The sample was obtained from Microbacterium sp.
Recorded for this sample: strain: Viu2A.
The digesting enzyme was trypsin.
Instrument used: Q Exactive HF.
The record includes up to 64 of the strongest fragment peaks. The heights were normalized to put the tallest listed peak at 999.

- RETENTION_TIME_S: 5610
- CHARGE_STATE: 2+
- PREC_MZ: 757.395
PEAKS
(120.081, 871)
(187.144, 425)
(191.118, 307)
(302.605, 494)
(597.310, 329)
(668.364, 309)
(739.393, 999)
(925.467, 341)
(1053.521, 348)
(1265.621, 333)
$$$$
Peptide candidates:
  FAQLHAAWQETLV, 90%
Formula: C71H104N18O19; Theoretical neutral mass: 1512.7725 Da; Matched intensity: 81%; Bonds covered: 5 of 12; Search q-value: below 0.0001; Neutral mass: 1512.775 Da; Residues whose order the peaks leave open: F1-H5, E10-V13
Peak labels:
b5	597.31
b6 +A	668.36
b7 +A	739.39
b8 +W	925.47
b9 +Q	1053.52
b11-H2O	1265.62
a2	191.12
Imm-F	120.08